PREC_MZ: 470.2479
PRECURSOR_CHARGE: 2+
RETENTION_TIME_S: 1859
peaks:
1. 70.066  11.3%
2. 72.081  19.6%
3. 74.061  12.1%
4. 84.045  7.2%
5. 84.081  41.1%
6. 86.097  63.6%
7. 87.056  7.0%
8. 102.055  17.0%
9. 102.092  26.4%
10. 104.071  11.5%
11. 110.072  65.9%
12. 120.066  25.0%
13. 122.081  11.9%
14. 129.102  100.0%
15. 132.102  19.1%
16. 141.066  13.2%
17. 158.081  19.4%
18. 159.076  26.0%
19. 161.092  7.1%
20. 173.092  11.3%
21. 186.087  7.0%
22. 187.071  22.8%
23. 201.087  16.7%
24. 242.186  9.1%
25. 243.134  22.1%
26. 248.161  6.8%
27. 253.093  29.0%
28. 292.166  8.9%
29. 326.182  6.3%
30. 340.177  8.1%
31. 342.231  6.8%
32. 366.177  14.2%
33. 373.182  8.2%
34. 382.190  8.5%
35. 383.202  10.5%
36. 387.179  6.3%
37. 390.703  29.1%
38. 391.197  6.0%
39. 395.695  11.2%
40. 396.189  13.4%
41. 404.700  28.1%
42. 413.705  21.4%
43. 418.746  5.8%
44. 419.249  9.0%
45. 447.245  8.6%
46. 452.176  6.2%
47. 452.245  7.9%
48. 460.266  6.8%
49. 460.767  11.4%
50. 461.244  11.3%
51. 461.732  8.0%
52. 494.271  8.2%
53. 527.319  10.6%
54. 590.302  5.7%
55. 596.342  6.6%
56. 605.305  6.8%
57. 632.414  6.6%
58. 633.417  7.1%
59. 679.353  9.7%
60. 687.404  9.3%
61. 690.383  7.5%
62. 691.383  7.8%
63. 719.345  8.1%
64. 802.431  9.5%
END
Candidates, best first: {"HDIKNAEL": "confident, 99%"}
Modifications: none; Molecular formula: C40H66N12O14; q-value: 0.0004; Protein: Tetratricopeptide repeat protein 13 (TTC13, Q8NBP0); Order not shown by the fragments: N5-A6
Explained peaks:
immonium H	110.072
immonium L/I	86.097
immonium K-NH3	84.081
b2	253.093
b7++	404.700
y2-H2O	243.134
y1	132.102
immonium E	102.055
b3	366.177
b7-NH3++	396.189
precursor-H2O++	461.244
b7-H2O++	395.695
b6	679.353
y7	802.431
y6	687.404
b4	494.271
b6++	340.177
precursor-NH3++	461.732
immonium E-H2O	84.045
immonium N	87.056
b5-H2O	590.302

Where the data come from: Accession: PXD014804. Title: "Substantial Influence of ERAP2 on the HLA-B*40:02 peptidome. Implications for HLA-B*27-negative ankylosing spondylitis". Biological source: Homo sapiens. Data were acquired on peptides that had not been treated with a protease. Fragment spectra were generated by HCD and measured on Q Exactive.